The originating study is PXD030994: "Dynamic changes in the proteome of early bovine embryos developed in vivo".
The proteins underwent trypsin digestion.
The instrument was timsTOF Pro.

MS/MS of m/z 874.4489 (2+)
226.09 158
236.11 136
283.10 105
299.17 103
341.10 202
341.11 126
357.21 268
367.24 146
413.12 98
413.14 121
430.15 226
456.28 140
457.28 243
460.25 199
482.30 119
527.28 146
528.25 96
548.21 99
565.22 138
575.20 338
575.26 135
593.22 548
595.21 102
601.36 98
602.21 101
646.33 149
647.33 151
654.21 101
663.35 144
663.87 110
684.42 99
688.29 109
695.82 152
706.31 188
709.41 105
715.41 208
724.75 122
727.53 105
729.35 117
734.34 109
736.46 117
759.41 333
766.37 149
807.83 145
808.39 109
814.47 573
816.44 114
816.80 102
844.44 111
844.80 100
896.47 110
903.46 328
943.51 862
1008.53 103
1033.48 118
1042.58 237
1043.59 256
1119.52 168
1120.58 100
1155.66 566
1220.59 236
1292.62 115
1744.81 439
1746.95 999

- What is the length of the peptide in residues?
  15 residues.

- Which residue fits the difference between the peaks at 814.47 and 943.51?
  Delta = 129.04; match: glutamate (E) (residue mass 129.04).

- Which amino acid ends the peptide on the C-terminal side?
  Lysine (K).

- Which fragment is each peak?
  601.36 (y5), 715.41 (y6), 814.47 (y7), 943.51 (y8), 1042.58 (y9), 1155.66 (y10), 430.15 (b4), 593.22 (b5), 706.31 (b6), 1033.48 (b9), 357.21 (y3-NH3), 341.11 (b3-H2O), 413.12 (b4-NH3), 575.20 (b5-H2O), 688.29 (b6-H2O), 565.22 (a5), 1043.59 (y9 iso1)

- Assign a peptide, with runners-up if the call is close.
  ENDAYLVEVNLNNIK (high, 99%)

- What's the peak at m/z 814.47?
  mz=814.47; ion=y7; description=the last 7 residues (VNLNNIK), charge 1+

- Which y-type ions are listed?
  y5, y6, y7, y8, y9 and y10.